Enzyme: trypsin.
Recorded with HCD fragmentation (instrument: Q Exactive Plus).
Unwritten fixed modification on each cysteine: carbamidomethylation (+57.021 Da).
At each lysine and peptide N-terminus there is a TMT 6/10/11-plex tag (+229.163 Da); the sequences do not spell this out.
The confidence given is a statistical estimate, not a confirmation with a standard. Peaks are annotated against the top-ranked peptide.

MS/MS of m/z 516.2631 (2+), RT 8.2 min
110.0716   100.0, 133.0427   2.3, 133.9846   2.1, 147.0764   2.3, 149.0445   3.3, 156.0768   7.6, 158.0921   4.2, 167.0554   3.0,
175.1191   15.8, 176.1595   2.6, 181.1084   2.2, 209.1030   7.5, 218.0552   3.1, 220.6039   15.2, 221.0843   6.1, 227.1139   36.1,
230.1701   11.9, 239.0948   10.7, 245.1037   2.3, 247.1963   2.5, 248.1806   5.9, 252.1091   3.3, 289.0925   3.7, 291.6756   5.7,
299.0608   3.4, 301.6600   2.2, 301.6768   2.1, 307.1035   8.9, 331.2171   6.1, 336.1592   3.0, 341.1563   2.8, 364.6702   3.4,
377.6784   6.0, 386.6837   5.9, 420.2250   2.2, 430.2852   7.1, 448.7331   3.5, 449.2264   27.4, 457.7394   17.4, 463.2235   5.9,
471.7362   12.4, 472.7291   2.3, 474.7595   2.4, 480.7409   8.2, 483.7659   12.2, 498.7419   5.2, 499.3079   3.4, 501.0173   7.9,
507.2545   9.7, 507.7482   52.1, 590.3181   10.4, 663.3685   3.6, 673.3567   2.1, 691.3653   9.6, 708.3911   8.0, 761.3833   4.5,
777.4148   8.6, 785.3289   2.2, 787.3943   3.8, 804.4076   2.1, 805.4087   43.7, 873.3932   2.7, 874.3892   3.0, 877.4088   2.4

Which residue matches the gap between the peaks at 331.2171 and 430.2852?
A difference of 99.0681 is observed; it matches valine (V), residue mass 99.0684.

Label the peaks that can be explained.
y2+ +HA (227.11); y3+ +N (341.16); b1+ +T (331.22); b2+ +V (430.29); b3+ +C (590.32); b4+ +T (691.37); b5+ +N (805.41); b6++ +H (471.74); y2-H2O+ (209.10); b4-H2O+ (673.36); b5-H2O+ (787.39); b6-NH3++ (463.22); a4+ (663.37); a5+ (777.41); parent-H2O++ (507.25); parent-NH3++ (507.75); int NH (252.11); imm(H) (110.07); imm(C(cam)) (133.04); cleaved tag (230.17)

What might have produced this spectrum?
TVCTNHA (very high, 99%)

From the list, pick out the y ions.
y2 and y3.

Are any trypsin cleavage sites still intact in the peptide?
No missed cleavages.

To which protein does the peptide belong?
2Fe-2S iron-sulfur cluster binding domain-containing protein (DQK91_05650, A0A6P1ZHU1), residues 523 to 529 (other genes whose proteins hold it: 2).

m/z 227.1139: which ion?
The peak at m/z 227.1139 is y2+: the last 2 residues (HA), charge 1+.